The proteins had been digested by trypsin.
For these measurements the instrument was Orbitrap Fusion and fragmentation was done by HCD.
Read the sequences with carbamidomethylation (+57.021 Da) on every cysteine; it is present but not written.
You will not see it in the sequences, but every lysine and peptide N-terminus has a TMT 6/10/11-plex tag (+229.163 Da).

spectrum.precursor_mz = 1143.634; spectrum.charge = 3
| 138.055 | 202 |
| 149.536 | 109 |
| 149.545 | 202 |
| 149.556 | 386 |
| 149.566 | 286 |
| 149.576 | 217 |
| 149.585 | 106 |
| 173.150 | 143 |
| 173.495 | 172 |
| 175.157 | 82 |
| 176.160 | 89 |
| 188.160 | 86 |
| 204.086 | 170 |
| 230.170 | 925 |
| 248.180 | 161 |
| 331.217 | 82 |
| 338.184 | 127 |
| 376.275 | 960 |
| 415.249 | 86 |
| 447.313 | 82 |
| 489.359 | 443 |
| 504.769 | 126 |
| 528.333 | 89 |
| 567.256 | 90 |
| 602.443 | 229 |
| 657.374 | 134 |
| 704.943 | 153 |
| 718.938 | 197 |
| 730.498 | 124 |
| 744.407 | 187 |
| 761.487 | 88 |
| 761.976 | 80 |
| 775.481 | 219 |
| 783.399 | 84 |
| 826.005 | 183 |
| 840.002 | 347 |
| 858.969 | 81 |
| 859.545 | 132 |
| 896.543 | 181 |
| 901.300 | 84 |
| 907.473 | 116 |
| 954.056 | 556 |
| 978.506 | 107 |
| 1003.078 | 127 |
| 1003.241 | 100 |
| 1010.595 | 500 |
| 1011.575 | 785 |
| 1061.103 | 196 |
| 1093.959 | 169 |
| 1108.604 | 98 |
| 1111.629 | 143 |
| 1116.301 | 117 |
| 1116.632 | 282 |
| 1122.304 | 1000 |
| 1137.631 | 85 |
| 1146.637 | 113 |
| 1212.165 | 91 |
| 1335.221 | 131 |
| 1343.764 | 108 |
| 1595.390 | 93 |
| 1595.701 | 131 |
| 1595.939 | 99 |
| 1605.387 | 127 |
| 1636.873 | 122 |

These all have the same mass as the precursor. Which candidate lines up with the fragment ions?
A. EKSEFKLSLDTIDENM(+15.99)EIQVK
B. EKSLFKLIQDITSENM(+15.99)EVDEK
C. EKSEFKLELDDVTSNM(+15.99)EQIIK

EKSEFKLELDDVTSNM(+15.99)EQIIK, listed as C.

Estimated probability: 99%
Assigned peaks: {"376.275": "y1+", "489.359": "y2+", "602.443": "y3+", "730.498": "y4+", "859.545": "y5+", "718.938": "b6++", "775.481": "b7++", "840.002": "b8++", "896.543": "b9++", "954.056": "b10++", "1011.575": "b11++", "1061.103": "b12++", "1111.629": "b13++", "1212.165": "b15++", "1343.764": "y10-CH4SO+", "1146.637": "b14-NH3++", "331.217": "a1+", "1122.304": "precursor-CH4SO+++", "1137.631": "precursor-H2O+++", "230.170": "tag ion"}